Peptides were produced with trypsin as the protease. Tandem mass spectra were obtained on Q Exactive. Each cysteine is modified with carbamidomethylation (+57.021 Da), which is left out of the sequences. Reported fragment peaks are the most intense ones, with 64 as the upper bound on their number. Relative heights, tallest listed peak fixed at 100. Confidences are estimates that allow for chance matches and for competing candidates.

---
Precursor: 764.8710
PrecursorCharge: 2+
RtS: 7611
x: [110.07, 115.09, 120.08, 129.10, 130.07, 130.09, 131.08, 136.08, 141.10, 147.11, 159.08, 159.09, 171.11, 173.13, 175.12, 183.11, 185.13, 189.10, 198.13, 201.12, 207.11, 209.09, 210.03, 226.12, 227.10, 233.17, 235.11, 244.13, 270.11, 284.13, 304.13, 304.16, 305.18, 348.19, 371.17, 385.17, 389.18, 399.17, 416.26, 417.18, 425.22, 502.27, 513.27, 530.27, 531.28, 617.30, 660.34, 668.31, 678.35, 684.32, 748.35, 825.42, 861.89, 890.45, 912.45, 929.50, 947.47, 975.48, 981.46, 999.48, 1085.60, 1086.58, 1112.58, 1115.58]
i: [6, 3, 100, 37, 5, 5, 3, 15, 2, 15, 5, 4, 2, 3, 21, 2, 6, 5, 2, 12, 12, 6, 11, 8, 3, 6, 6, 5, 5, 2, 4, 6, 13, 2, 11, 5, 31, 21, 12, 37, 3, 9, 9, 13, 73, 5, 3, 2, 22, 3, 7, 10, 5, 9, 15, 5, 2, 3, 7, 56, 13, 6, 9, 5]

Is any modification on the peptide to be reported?
Yes. What should be reported: cyclisation to pyroglutamate on the N-terminus.

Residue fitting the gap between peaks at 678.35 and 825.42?
The residue matching the gap of 147.07 is phenylalanine (F), residue mass 147.07.

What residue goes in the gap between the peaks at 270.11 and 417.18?
gap=147.07; residue=phenylalanine (F); residue mass=147.07

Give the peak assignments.
120.08 imm F, 531.28 y5, 999.48 y9, 417.18 b4, 129.10 y1-H2O, 389.18 a4, 678.35 y6, 399.17 b4-H2O, 912.45 y8, 147.11 y1, 530.27 b5, 305.18 y3, 201.12 internal-IS, 207.11 internal-SF-CO, 825.42 y7, 1112.58 y10, 513.27 y5-H2O, 502.27 a5, 981.46 y9-H2O, 209.09 internal-PE-H2O, 235.11 internal-SF, 130.09 y1-NH3, 159.08 internal-AS, 617.30 b6, 270.11 b3, 385.17 internal-PEGT, 131.08 internal-AS-CO, 227.10 internal-PE, 660.34 y6-H2O, 173.13 internal-IS-CO, 284.13 internal-PEG, 183.11 internal-IS-H2O, 348.19 internal-SFI

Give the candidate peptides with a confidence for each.
(pyro)-QASFISSFFPEGTK [99%]

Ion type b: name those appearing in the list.
b3, b4, b5 and b6.

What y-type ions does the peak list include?
y1, y3, y5, y6, y7, y8, y9 and y10.

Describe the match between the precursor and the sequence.
The calculated m/z comes out at 764.8696, for an error of +1.9 ppm.

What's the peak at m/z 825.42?
m/z 825.42 is assigned as y7, that is, the last 7 residues (FFPEGTK), charge 1+.